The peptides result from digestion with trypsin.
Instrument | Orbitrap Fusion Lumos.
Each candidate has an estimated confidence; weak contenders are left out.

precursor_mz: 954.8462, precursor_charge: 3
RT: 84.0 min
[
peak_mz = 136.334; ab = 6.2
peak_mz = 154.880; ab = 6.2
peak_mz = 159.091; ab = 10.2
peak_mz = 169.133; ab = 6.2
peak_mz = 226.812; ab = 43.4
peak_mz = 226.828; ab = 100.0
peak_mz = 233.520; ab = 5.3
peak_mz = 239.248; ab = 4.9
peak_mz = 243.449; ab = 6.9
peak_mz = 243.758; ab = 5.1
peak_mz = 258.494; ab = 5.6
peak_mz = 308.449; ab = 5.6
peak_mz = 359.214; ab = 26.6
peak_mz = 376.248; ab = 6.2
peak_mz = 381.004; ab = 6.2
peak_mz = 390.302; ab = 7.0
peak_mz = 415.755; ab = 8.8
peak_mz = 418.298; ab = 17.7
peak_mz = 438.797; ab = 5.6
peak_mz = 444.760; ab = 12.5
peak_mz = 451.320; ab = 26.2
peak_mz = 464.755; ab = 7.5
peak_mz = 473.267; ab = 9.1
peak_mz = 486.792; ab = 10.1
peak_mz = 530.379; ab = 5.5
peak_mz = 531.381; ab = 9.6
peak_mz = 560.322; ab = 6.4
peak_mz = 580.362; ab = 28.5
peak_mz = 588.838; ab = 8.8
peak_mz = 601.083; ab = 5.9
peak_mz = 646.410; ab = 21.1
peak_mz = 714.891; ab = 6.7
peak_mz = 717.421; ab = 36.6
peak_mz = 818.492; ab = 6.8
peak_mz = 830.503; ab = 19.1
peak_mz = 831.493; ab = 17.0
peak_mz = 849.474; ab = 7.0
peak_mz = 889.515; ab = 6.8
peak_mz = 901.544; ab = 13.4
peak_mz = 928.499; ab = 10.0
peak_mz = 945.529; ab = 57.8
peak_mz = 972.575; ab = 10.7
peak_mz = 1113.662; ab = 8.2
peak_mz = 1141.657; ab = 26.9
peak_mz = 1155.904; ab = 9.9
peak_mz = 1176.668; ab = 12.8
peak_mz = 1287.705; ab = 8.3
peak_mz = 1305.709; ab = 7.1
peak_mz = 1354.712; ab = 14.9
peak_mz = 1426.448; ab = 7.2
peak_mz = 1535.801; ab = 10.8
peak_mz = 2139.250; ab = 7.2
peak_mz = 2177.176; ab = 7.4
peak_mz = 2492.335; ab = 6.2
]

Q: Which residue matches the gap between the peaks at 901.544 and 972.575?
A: Taking the difference yields 71.031, in agreement with alanine (A), residue mass 71.037.

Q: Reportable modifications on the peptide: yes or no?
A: Yes. On the peptide: a TMTpro tag on the N-terminus and a TMTpro tag on K21.

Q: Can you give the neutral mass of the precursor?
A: 2861.517 Da, from (m/z − 1.00728) × 3.

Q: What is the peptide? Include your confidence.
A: [+304.2071]-LIDANGGPVWTEEGFAALHEK[+304.2071] (confident)

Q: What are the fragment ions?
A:
y1: 451.320
y2: 580.362
y3: 717.421
y3²⁺: 359.214
y4: 830.503
y4²⁺: 415.755
y5: 901.544
y6: 972.575
y6²⁺: 486.792
y7²⁺: 560.322
y8: 1176.668
y8²⁺: 588.838
y9: 1305.709
y11: 1535.801
b1: 418.298
b2: 531.381
b3: 646.410
b5: 831.493
b7: 945.529
b9: 1141.657
y9-H2O: 1287.705
b7-NH3: 928.499
a1: 390.302
a9: 1113.662
W immonium: 159.091

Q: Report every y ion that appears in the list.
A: y1, y2, y3, y4, y5, y6, y7, y8, y9 and y11.

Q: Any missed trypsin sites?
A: Zero missed sites.